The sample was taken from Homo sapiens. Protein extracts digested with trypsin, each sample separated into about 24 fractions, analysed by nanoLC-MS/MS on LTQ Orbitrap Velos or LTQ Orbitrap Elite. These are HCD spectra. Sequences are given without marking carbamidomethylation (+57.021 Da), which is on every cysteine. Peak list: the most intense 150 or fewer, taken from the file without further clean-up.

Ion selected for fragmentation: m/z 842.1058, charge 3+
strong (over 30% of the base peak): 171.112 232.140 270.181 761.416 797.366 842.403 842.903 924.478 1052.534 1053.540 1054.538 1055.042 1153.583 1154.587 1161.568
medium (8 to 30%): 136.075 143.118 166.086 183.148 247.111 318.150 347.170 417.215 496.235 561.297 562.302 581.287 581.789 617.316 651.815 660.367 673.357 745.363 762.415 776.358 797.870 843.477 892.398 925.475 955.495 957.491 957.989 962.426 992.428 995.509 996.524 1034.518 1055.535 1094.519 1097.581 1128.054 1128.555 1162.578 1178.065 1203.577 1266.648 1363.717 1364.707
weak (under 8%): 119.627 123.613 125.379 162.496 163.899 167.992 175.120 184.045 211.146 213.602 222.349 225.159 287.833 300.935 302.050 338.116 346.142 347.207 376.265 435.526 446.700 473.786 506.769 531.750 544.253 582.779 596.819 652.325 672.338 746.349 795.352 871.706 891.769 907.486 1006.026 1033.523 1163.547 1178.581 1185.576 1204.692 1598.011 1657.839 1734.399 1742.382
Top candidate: VAVM[+15.9949]PPHIGDQPLTGAYTVTLDGR
Posterior probability: 0.90
Modified residues: oxidation on M4; Formula: C111H178N30O35S; Monoisotopic mass: 2523.2792 Da; Intensity explained: 62%; Protein match: Flavin reductase (NADPH) (BLVRB, P30043); Position in protein: 147-170; Taxon: Homo sapiens; Neutral mass: 2523.296 Da
Peak annotations: 175.120 (y1), 232.140 (y2), 347.170 (y3), 561.297 (y5), 660.367 (y6), 761.416 (y7), 924.478 (y8), 995.509 (y9), 1052.534 (y10), 1153.583 (y11), 1363.717 (y13), 957.491 (y18++), 1054.538 (y20++), 1128.054 (y21++), 171.112 (b2), 270.181 (b3), 417.215 (b4), 1033.523 (b10), 1161.568 (b11), 581.287 (b11++), 1034.518 (y10-H2O), 673.357 (y13-H2O++), 143.118 (a2), 247.111 (VM[+15.9949] internal), 318.150 (AVM[+15.9949] internal), 136.075 (Y immonium), 562.302 (y5 isotope), 581.789 (b11++ isotope), 762.415 (y7 isotope), 925.475 (y8 isotope), 957.989 (y18++ isotope), 1053.540 (y10 isotope), 1055.042 (y20++ isotope), 1055.535 (y20++ 2nd isotope), 1128.555 (y21++ isotope), 1154.587 (y11 isotope), 1162.578 (b11 isotope)